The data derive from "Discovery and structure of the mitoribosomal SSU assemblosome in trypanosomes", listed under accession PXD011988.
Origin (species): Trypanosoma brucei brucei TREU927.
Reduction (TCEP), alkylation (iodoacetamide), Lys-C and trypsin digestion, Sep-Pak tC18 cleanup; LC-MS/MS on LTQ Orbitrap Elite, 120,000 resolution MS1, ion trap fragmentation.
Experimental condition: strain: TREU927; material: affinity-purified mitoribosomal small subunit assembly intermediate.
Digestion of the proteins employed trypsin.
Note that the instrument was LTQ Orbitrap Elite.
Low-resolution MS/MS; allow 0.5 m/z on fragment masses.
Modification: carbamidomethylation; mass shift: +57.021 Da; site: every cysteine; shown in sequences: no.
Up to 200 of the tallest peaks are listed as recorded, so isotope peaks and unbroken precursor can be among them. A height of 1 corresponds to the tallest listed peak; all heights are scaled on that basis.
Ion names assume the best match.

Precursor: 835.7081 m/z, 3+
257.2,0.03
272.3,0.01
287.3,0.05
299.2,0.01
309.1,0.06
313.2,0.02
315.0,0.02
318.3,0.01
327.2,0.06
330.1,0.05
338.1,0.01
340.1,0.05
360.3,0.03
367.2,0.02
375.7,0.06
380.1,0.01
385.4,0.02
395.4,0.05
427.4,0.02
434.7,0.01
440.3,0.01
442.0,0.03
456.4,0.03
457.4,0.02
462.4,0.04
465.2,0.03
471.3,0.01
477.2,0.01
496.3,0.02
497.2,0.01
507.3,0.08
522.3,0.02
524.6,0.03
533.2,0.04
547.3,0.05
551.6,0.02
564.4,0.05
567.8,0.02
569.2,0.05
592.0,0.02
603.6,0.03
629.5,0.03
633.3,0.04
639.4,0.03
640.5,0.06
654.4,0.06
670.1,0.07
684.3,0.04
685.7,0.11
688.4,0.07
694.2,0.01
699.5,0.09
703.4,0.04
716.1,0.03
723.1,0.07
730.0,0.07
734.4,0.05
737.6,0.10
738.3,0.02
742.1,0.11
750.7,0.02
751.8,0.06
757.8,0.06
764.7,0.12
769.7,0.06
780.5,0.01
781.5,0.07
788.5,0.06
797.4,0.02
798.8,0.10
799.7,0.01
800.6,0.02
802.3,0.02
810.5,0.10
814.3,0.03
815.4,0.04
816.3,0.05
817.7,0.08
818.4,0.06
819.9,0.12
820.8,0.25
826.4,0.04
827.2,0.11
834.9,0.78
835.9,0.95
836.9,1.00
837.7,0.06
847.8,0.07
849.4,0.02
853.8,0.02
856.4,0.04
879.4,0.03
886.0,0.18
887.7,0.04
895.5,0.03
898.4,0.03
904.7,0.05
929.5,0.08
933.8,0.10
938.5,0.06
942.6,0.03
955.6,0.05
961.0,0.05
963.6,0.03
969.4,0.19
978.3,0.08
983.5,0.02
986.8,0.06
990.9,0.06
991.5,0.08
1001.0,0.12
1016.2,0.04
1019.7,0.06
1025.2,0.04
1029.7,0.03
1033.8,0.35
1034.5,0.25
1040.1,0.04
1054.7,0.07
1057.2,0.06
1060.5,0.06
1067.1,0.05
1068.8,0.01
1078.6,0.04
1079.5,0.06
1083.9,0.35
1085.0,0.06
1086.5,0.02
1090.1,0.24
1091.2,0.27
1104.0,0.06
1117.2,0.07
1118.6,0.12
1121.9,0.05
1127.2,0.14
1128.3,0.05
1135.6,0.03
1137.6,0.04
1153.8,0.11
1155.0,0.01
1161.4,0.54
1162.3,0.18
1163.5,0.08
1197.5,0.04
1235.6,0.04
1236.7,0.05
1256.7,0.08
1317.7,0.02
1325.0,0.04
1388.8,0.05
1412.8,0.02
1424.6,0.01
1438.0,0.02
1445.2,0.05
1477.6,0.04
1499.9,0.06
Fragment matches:
327.2: b4
340.1: y3
440.3: b5
569.2: b6
810.5: y14^2
904.7: y16^2
969.4: y17^2
1033.8: y18^2 or b19^2
1079.5: y10
1083.9: b20^2
1090.1: y19^2
1127.2: b21^2
1161.4: y21^2
Rank 1: LAAALEEGMEELMVHTMTAVSAY plus a potassium ion in place of a proton (+37.956 Da), site not determined
Conf.: good, 90%
Protein: RESC1/2 CYTH-like domain-containing protein (28H13.250, Q586X1) | Species: Trypanosoma brucei